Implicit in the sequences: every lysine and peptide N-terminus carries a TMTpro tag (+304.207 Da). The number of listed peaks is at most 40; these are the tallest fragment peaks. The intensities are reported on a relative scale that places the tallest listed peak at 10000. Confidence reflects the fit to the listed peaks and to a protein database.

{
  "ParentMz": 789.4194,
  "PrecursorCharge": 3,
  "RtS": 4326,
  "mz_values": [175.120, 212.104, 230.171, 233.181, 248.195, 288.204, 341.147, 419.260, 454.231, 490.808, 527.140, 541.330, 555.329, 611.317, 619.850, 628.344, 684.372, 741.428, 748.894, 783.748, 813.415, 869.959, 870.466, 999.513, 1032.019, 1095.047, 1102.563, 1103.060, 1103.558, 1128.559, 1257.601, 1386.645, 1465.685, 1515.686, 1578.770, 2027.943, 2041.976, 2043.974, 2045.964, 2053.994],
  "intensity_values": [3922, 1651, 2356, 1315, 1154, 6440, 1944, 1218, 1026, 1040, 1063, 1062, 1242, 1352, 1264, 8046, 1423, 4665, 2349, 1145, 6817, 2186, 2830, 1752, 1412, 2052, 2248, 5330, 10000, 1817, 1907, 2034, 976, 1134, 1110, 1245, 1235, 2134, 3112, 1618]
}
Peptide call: NKEEEEEEIPNEIR (99%)
Modified residues: only the fixed ones
Elemental formula: C88[13C]14H166N22[15N]4O37
Cleavages seen: 11 of 13
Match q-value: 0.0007
Protein: Immunoglobulin superfamily member 11 (Igsf11, P0C673)
Protein positions: 272-285
Measured neutral mass: 2365.236 Da
Order not fixed by the main ion series: P10-E12
Peak annotations: 628.344 -> y5, 813.415 -> b8^2+, 288.204 -> y2, 741.428 -> y6, 175.120 -> y1, 870.466 -> y7, 748.894 -> b7^2+, 869.959 -> b9^2+, 1386.645 -> y11, 341.147 -> int. PNE, 1257.601 -> y10, 1128.559 -> y9, 999.513 -> y8, 212.104 -> int. PN, 684.372 -> b6^2+, 611.317 -> y5-NH3, 619.850 -> b5^2+, 555.329 -> b4^2+, 419.260 -> b1, 783.748 -> precursor-NH3^3+, 1515.686 -> y12, 490.808 -> b3^2+, 454.231 -> int. EIPN

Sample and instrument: The origin of the sample is Mus musculus. The sample: run type: fraction series; material: cerebellum; fraction: 30. Cleaved with trypsin. Data were collected with HCD fragmentation on Orbitrap Exploris 480.